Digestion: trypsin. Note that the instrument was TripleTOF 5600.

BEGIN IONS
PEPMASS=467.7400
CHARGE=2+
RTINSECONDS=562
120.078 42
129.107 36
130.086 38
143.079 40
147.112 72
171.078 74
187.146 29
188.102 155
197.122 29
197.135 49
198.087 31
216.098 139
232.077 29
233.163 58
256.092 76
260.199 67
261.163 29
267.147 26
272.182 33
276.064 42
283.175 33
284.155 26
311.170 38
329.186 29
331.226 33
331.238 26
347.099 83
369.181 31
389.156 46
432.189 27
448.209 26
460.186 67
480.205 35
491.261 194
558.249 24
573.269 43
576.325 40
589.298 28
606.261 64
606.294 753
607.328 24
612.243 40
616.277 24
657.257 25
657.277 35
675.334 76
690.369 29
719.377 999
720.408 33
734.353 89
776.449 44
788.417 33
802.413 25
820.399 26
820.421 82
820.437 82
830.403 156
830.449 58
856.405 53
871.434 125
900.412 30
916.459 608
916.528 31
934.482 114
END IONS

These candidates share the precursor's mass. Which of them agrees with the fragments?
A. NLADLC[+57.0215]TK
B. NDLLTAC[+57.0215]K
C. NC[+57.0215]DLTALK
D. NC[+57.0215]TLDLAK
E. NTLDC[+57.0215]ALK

E = NTLDC[+57.0215]ALK. The b and y ion matches total 2 for A, 2 for B, 4 for C, 3 for D and 9 for E.

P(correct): 99%
Identified fragments: 130.086 -> y1-NH3+ | 147.112 -> y1+ | 188.102 -> a2+ | 198.087 -> b2-H2O+ | 216.098 -> b2+ | 232.077 -> C[+57.0215]A internal | 260.199 -> y2+ | 276.064 -> DC[+57.0215] internal | 311.170 -> b3-H2O+ | 329.186 -> b3+ | 331.238 -> y3+ | 460.186 -> LDC[+57.0215]A internal | 491.261 -> y4+ | 606.294 -> y5+ | 657.257 -> b6-H2O+ | 719.377 -> y6+ | 802.413 -> y7-H2O+ | 820.421 -> y7+